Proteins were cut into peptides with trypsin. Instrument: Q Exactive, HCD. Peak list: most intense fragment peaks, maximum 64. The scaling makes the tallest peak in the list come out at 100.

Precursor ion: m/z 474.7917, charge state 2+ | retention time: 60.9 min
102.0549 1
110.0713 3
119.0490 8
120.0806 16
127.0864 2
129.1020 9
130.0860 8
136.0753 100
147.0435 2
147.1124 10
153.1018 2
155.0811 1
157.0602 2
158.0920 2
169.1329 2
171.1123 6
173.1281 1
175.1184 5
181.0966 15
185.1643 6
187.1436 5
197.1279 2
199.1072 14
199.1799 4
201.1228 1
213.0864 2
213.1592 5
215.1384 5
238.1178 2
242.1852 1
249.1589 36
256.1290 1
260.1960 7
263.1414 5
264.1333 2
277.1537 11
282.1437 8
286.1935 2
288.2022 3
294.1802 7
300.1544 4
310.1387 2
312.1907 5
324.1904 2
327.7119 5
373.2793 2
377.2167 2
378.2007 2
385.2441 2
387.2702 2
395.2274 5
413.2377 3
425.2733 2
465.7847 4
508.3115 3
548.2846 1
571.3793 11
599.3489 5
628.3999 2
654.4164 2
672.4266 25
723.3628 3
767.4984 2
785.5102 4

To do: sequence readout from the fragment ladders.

Precursor (2+) at m/z 474.7917: neutral mass 947.569 Da.

y series | from C-terminus | start H2O + H+ (19.018):
y1 147.1124: +128.0946 = K
y2 260.1960: +113.0836 = L/I
y3 373.2793: +113.0833 = L/I
y5 571.3793: +198.1000 = maybe P + T; order not shown
y6 672.4266: +101.0473 = T
y7 785.5102: +113.0836 = L/I
Final y -> MH+: 163.07 = Y

From a start of one proton (1.007), the b ions read from the N-terminal end:
b2 277.1537: +276.1464 = maybe L/I + Y; order not shown
b3 378.2007: +101.0470 = T

Combined: YLT<198.1000>LLK. These steps give only the mass of each gap. I and L are not distinguished.

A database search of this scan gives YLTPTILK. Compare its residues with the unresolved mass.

PT weighs 198.100, for the gap of 198.1000.
Total: 947.569 Da calculated, 947.569 Da from the precursor.

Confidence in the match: 99%
Ions assigned: 136.08 = Imm-Y | 249.16 = a2 | 672.43 = y6 | 181.10 = internal TP-H2O | 199.11 = internal TP | 571.38 = y5 | 277.15 = b2 | 147.11 = y1 | 129.10 = y1-H2O | 130.09 = y1-NH3 | 282.14 = internal TPT-H2O | 260.20 = y2 | 294.18 = internal LTP-H2O | 171.11 = internal TP-CO | 187.14 = internal LT-CO | 312.19 = internal LTP | 215.14 = internal LT | 327.71 = y6-H2O 2+ | 785.51 = y7 | 465.78 = precursor-H2O 2+ | 300.15 = internal TPT | 413.24 = internal LTPT | 654.42 = y6-H2O | 373.28 = y3 | 197.13 = internal LT-H2O | 378.20 = b3 | 286.19 = y5 2+ | 425.27 = internal PTIL | 767.50 = y7-H2O | 242.19 = y2-H2O